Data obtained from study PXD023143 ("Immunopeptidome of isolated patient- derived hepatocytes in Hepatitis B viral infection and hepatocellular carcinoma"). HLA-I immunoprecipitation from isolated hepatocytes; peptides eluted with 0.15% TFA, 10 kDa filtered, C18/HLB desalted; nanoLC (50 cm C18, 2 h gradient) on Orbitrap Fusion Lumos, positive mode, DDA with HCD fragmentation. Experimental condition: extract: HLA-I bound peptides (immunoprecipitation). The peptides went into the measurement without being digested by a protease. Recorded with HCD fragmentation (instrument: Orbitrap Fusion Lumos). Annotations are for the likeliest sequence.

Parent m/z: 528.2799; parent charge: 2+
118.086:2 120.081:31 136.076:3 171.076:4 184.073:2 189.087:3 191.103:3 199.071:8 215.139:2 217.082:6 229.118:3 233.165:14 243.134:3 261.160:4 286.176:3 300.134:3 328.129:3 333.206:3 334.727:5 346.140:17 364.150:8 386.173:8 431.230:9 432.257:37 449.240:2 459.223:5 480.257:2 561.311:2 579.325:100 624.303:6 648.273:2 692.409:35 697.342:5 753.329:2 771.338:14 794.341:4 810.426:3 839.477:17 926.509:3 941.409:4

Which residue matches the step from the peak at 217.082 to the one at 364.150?
The gap equals 147.068 and corresponds to phenylalanine (F), which has a residue mass of 147.068.

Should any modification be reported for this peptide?
The answer is no.

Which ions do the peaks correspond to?
118.086 (y1), 432.257 (y4), 579.325 (y5), 692.409 (y6), 839.477 (y7), 926.509 (y8), 217.082 (b2), 364.150 (b3), 624.303 (b5), 561.311 (y5-H2O), 199.071 (b2-H2O), 346.140 (b3-H2O), 459.223 (b4-H2O), 189.087 (a2), 233.165 (internal FI-CO), 261.160 (internal FI), 120.081 (imm(F))

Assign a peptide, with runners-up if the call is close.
{"ESFIFGRTV": "high, 99%"}

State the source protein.
Receptor-type tyrosine-protein phosphatase beta (PTPRB, P23467), residues 1164 to 1172.

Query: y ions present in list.
y1, y4, y5, y6, y7 and y8.

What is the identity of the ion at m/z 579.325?
At m/z 579.325: y5, corresponding to the last 5 residues (FGRTV), charge 1+.

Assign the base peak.
m/z 579.325 = y5; the last 5 residues (FGRTV), charge 1+.